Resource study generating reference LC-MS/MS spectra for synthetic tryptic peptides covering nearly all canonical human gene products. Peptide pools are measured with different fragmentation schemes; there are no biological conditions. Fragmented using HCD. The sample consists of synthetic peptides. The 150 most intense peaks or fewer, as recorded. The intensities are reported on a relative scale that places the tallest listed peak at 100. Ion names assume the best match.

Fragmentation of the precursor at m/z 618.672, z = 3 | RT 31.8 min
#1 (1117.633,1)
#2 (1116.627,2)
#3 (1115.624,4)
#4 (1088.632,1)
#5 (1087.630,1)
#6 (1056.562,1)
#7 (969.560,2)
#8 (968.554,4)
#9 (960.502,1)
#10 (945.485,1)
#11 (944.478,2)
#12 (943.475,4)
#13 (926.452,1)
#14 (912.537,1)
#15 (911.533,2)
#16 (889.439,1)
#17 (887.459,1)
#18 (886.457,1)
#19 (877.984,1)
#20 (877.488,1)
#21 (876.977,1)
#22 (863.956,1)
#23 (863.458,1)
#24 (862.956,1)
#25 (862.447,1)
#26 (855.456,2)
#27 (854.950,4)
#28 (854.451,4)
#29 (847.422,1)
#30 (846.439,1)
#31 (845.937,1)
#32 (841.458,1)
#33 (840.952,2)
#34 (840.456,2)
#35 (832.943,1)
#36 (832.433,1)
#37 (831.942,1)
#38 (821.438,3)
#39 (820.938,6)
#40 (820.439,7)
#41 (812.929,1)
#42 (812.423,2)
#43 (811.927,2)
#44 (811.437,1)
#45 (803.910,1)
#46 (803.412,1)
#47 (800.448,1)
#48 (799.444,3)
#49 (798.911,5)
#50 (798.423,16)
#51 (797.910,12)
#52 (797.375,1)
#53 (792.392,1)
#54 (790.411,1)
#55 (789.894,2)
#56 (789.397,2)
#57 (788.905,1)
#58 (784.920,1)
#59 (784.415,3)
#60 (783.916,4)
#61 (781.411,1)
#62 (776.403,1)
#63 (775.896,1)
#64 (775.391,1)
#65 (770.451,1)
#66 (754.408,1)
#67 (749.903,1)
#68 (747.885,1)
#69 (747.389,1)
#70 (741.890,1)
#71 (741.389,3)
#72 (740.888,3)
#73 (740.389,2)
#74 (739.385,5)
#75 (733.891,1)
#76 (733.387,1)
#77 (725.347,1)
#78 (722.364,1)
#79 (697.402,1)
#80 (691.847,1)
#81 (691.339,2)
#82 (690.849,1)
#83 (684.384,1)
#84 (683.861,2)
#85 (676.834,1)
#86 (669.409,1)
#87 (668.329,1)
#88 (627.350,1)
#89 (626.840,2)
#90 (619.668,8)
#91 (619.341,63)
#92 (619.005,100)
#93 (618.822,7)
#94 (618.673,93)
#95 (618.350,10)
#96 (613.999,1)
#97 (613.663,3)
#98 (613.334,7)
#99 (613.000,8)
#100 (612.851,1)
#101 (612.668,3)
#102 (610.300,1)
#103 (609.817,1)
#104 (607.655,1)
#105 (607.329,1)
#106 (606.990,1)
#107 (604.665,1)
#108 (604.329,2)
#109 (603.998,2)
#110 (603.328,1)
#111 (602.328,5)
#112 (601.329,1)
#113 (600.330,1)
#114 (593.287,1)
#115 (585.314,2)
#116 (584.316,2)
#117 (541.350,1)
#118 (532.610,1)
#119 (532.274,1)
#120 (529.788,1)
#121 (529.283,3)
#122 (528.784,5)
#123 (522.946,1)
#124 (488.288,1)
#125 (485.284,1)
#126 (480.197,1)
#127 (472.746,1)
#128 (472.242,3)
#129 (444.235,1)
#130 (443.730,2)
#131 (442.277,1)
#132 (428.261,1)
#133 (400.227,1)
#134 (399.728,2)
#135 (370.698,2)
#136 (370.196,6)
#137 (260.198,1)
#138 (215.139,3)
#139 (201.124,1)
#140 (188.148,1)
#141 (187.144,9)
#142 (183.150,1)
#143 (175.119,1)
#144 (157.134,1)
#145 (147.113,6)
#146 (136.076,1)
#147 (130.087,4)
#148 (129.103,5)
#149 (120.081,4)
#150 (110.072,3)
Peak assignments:
147.113  y1
260.198  y2
488.288  y4
602.328  y5
739.385  y6
370.196  y6^2
886.457  y7
443.730  y7^2
943.475  y8
472.242  y8^2
1056.562  y9
528.784  y9^2
820.439  y14^2
876.977  y15^2
215.139  b2
428.261  b4
541.350  b5
669.409  b6
399.728  b7^2
911.533  b8
968.554  b9
1115.624  b10
626.840  b11^2
683.861  b12^2
740.888  b13^2
797.910  b14^2
854.451  b15^2
129.103  y1-18
130.087  y1-17
722.364  y6-17
926.452  y8-17
811.437  y14-18^2
811.927  y14-17^2
788.905  b14-18^2
789.397  b14-17^2
845.937  b15-17^2
187.144  a2
1087.630  a10
612.668  precursor-18^3
613.000  precursor-17^3
618.673  precursor^3
480.197  internal HNNN
110.072  immonium H
120.081  immonium F
188.148  a2 13C
370.698  y6^2 13C
400.227  b7^2 13C
444.235  y7^2 13C
472.746  y8^2 13C
529.283  y9^2 13C
529.788  y9^2 13C2
603.328  y5 13C
613.334  precursor-17^3 13C
613.663  precursor-17^3 13C2
613.999  precursor-17^3 13C3
619.005  precursor^3 13C
619.341  precursor^3 13C2
740.389  y6 13C
741.389  b13^2 13C
741.890  b13^2 13C2
789.894  b14-17^2 13C
812.423  y14-17^2 13C
812.929  y14-17^2 13C2
820.938  y14^2 13C
821.438  y14^2 13C2
846.439  b15-17^2 13C
854.950  b15^2 13C
855.456  b15^2 13C2
887.459  y7 13C
912.537  b8 13C
944.478  y8 13C
945.485  y8 13C2
969.560  b9 13C
1088.632  a10 13C
1116.627  b10 13C
1117.633  b10 13C2
First choice: TLGRLQELGFHNNNIK
Estimated probability: 99%
Modifications: none
Formula: C81H132N26O24
Theoretical neutral mass: 1852.9908 Da
Share of listed intensity explained: 79%
Bond coverage: 14 of 15
Order not fixed by the main ion series: G3-R4